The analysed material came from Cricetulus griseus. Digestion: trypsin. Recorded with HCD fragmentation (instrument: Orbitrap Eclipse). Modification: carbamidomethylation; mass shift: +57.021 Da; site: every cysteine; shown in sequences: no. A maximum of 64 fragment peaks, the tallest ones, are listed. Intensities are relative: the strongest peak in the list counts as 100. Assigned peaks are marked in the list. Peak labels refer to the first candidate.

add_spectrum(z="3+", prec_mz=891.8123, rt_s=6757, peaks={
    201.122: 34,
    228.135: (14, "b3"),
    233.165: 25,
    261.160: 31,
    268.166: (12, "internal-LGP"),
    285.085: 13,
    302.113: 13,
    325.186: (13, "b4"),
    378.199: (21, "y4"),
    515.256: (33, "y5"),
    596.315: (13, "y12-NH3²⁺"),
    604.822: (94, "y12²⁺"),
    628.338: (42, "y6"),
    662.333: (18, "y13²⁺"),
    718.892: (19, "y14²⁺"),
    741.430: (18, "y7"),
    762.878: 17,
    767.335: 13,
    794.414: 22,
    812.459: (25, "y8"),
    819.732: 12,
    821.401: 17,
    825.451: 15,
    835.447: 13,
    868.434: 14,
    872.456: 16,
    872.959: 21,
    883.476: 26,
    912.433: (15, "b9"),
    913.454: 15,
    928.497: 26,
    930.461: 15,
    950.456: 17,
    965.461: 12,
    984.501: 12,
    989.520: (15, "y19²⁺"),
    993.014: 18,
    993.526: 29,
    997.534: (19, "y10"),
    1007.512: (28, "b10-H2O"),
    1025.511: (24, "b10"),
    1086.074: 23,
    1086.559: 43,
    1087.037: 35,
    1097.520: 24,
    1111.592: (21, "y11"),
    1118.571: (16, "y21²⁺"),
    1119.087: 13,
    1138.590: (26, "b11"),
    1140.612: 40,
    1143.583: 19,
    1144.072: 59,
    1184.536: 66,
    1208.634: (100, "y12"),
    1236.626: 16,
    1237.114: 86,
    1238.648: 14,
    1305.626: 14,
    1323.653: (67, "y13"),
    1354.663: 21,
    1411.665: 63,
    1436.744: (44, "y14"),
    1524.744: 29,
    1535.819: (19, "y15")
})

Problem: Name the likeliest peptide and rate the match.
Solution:
  GLGPIEEDTILVIDPNNAAILHSSGK [fairly confident, 90%]

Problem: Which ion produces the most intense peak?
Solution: The peak at m/z 1208.634 is the ion y12, which here means the last 12 residues (PNNAAILHSSGK), charge 1+.